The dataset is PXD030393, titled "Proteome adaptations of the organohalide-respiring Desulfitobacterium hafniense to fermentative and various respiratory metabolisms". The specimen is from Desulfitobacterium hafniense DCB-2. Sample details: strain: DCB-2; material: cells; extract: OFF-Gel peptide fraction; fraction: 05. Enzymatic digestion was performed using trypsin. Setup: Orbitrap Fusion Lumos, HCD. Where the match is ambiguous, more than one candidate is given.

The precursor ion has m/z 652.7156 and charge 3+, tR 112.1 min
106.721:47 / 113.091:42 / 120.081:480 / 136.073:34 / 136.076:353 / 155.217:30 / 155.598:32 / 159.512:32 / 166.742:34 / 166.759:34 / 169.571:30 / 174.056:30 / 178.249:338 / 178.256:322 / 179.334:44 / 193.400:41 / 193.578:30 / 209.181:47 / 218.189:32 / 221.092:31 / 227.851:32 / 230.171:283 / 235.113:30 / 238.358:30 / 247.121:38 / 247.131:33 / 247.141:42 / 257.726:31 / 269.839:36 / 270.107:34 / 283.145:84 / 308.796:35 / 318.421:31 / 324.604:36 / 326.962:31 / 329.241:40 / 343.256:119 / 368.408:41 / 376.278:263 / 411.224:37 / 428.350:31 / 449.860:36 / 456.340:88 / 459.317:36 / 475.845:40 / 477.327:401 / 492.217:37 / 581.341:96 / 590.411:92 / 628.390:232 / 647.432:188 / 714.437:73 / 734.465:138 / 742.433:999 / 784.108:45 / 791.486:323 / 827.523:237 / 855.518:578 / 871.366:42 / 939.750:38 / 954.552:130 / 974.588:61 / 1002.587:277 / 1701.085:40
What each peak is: 120.081 [Imm-F], 136.076 [Imm-Y], 221.092 [int YG], 230.171 [intact tag], 343.256 [b1], 376.278 [y1], 428.350 [a2], 456.340 [b2], 459.317 [y2-H2O], 477.327 [y2], 590.411 [y3], 628.390 [b4], 647.432 [y4], 714.437 [a5], 734.465 [y5], 742.433 [b5], 791.486 [y6], 827.523 [a6], 855.518 [b6], 954.552 [y7], 974.588 [a7], 1002.587 [b7]
Best candidate: (tmt)-ILGDNIFYGSGLTK(tmt)
Est. probability: 0.99
Modified residues: a TMT 6/10/11-plex tag on the N-terminus and a TMT 6/10/11-plex tag on K14
Elemental formula: C85[13C]8H148N18[15N]2O25
Calculated monoisotopic mass: 1955.1134 Da
Share of listed intensity explained: 71%
Bonds covered: 12 of 13
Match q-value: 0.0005
Source protein: Glucose-1-phosphate thymidylyltransferase (Dhaf_4472, B8FWH6)
Residues: 105-118
Organism: Desulfitobacterium hafniense
Precursor neutral mass: 1955.125 Da
Specificity: one end was not made by the enzyme
Residues the ladder does not order: G3-D4